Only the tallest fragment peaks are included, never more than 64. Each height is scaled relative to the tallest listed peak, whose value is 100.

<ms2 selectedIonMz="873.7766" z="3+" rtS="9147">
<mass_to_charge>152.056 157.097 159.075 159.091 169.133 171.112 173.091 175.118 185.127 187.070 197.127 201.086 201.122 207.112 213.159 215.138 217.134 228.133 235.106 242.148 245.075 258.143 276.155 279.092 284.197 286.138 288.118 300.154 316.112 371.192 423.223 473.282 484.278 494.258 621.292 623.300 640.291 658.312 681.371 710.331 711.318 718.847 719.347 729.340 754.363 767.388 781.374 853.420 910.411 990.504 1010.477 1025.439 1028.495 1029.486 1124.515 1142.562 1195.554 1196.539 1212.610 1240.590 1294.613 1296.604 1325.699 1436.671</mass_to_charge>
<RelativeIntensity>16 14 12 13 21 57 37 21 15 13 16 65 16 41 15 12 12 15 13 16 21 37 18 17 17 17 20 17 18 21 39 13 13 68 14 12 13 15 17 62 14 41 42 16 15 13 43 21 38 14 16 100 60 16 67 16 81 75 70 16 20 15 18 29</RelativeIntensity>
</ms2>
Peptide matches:
  AELGLAEDATGLAIVAVDEASEAFEK (99%)
Modifications: none
Formula: C114H183N27O43
Calculated monoisotopic mass: 2618.2963 Da
Mass error: +4.4 ppm
Share of listed intensity explained: 64%
Bonds covered: 16 of 25
From protein: Probable periplasmic serine endoprotease DegP-like (SPO1333, Q5LTS9)
Residues: 404-429
Stretches of unproven order: A1-E2, L3-G4, A6-G11, L12-A13, E25-K26
Ion assignments: [(159.075, "int TG"), (171.112, "int LG"), (173.091, "a2"), (185.127, "int LA"), (187.070, "int DA"), (201.086, "b2"), (213.159, "int IV"), (242.148, "int GLA"), (245.075, "int ED"), (258.143, "y2-H2O"), (276.155, "y2"), (284.197, "int LGL"), (286.138, "int AVD"), (288.118, "int DAT"), (300.154, "int ELG"), (316.112, "int AED"), (371.192, "b4"), (423.223, "y3"), (484.278, "b5"), (494.258, "y4"), (623.300, "y5"), (710.331, "y6"), (781.374, "y7"), (910.411, "y8"), (1010.477, "b11-H2O"), (1025.439, "y9"), (1028.495, "b11"), (1124.515, "y10"), (1195.554, "y11"), (1212.610, "b13"), (1294.613, "y12"), (1325.699, "b14")]

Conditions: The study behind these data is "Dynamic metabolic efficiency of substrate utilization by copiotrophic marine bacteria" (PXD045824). The study's record names Alteromonas macleodii and Ruegeria pomeroyi DSS-3. Recorded for this sample: strain: DSS-3; material: cells; medium: glucose + acetate. Digestion: trypsin. Instrument: Orbitrap Fusion.